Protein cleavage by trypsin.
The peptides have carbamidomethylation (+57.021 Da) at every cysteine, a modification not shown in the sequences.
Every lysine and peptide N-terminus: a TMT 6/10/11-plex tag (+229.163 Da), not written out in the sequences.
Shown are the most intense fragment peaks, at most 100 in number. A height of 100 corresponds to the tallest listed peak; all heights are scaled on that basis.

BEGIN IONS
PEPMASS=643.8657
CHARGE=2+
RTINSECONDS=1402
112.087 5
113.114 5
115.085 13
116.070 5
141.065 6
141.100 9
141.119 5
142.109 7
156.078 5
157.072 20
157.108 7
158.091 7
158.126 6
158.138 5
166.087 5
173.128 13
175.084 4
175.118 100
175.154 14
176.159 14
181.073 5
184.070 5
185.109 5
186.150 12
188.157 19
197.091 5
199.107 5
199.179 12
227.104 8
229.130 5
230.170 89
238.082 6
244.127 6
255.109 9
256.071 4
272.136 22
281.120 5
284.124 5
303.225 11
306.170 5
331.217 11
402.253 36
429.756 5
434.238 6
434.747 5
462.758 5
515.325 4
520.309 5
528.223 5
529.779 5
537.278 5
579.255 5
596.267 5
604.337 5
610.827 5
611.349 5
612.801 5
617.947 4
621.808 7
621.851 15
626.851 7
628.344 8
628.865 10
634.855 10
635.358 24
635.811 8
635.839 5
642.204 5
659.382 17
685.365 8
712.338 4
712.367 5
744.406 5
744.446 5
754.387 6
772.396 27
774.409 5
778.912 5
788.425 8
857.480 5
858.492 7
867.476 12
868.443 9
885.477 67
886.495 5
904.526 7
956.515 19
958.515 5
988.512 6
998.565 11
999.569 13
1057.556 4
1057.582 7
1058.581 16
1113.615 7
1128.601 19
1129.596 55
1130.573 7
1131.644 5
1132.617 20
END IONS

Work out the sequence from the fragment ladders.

Neutral precursor mass: 1285.717 Da, from m/z 643.8657 at charge 2+.

y ions read from the C-terminal end; the starting point is water plus a proton (19.018):
y1 175.118: +156.100 = R
y? 515.325: +340.207 = a gap, not read here
y? 659.382: +144.057 = a mass that would fit G + S
y? 788.425: +129.043 = E
y? 956.515: +168.090 = a mass that would fit A + P
Between the last y ion and the whole peptide (MH+): 330.21 = T with the terminal +229.16

b-ion series, N-terminus onward, starting at 1.007 (a proton):
b1 331.217: +330.210 = T with the terminal +229.16
b2 402.253: +71.036 = A
b4 628.344: +226.091 = a mass that would fit E + P
b5 685.365: +57.021 = G
b6 772.396: +87.031 = S
b7 885.477: +113.081 = L/I
b8 998.565: +113.088 = L/I
Subtracting water and the last b ion from MH+: 270.15 = a mass that would fit N + R

From b 402.253, y 788.425 and the neutral mass: 97.05 = P
From b 998.565, y 175.118 and the neutral mass: 114.05 = N

Peptide match TAPEGSLLNR; calc. mass 1285.719 Da. The ladders do not distinguish L from I.

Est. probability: 0.99
Interpreted peaks: {"immonium R-NH3": 112.087, "y1-H2O": 157.108, "y1-NH3": 158.091, "y1": 175.118, "whole tag": 230.170, "y2-NH3": 272.136, "PEG internal": 284.124, "a1": 303.225, "b1": 331.217, "b2": 402.253, "y8-H2O(2+)": 434.238, "y4": 515.325, "b4": 628.344, "p-H2O(2+)": 634.855, "p-NH3(2+)": 635.358, "y6": 659.382, "b5": 685.365, "a6": 744.406, "b6-H2O": 754.387, "b6": 772.396, "y7": 788.425, "b7-H2O": 867.476, "y8-NH3": 868.443, "b7": 885.477, "y9": 956.515, "b8": 998.565, "b8 13C": 999.569}